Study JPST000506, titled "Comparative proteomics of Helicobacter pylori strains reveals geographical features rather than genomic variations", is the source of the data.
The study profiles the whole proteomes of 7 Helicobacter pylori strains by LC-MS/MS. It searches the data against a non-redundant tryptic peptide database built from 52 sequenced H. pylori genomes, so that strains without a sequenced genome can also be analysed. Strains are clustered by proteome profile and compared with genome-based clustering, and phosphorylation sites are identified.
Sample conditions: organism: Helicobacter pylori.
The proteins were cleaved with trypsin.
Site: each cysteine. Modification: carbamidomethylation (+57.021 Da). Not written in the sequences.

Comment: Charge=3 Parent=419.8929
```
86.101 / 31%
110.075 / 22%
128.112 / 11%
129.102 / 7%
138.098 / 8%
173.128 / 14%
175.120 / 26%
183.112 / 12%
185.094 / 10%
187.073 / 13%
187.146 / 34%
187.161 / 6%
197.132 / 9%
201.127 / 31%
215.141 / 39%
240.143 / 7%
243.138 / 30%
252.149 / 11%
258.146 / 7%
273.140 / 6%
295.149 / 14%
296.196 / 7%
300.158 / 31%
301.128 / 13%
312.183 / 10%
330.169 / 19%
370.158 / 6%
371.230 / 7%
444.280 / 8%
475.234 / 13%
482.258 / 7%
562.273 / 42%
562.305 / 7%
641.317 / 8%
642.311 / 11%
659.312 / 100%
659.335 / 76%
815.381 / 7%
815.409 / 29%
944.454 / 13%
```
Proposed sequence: VTLEGVPSYHR (confidence 0.99)
Formula: C56H88N16O17
Error: +4.4 ppm
Matched intensity: 63%
Backbone bonds with an ion: 8 of 10
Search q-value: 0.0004
Precursor neutral mass: 1256.657 Da
Stretches of unproven order: V1-T2, G5-V6
Ion assignments: 110.075 = imm. H, 173.128 = a2, 175.120 = y1, 183.112 = b2-H2O, 185.094 = internal PS, 187.073 = internal EG, 187.146 = internal TL-CO, 201.127 = b2, 215.141 = internal TL, 295.149 = y2-NH3, 296.196 = b3-H2O, 300.158 = internal LEG, 312.183 = y2, 330.169 = y5++, 475.234 = y3, 482.258 = b5-H2O, 562.273 = y4, 641.317 = y5-H2O, 642.311 = y5-NH3, 659.335 = y5, 815.409 = y7, 944.454 = y8